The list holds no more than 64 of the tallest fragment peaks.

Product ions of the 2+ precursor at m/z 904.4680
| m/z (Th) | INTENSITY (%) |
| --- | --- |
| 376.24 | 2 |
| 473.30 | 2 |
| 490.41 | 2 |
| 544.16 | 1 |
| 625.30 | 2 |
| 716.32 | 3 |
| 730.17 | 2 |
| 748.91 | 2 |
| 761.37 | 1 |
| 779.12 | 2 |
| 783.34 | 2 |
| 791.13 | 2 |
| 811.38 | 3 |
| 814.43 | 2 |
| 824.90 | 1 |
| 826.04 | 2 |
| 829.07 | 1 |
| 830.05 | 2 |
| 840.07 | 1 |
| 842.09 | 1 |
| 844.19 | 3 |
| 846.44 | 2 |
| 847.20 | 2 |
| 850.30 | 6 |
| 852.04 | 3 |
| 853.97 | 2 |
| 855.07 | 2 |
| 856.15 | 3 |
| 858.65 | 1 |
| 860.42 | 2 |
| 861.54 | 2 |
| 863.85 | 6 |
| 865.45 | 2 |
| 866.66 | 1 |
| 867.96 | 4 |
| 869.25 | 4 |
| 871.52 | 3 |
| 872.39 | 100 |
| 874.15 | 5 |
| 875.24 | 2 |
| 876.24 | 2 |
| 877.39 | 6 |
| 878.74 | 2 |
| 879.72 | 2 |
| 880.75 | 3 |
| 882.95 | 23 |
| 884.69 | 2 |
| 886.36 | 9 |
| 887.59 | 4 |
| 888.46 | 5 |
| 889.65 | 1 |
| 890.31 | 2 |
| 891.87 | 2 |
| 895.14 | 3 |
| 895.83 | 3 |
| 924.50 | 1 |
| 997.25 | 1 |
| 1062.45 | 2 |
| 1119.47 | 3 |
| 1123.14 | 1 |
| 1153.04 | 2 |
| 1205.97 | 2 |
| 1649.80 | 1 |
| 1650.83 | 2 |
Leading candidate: [TMT6plex]-GPIQWM[Oxidation]AC[Carbamidomethyl]ENK[TMT6plex], 90%
Modified residues: a TMT 6/10/11-plex tag on the N-terminus, oxidation on M6, carbamidomethylation on C8 and a TMT 6/10/11-plex tag on K11 | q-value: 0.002 | Source protein: Voltage-dependent calcium channel subunit alpha-2/delta-1 (CACNA2D1, P54289) | Location: 397-407
Ion assignments: 376.24 = y1, 811.38 = b5, 850.30 = y5

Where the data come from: This one is from Homo sapiens. Experimental condition: run type: fraction series; material: hiPSC-derived pancreatic endocrine cells and adult pancreatic islets (mixed in TMT pool); extract: basic pH reversed-phase peptide fraction. Enzymatic digestion was performed using trypsin. Fragmentation was carried out by CID, with Orbitrap Fusion as the instrument. Low-resolution MS/MS; allow 0.5 m/z on fragment masses.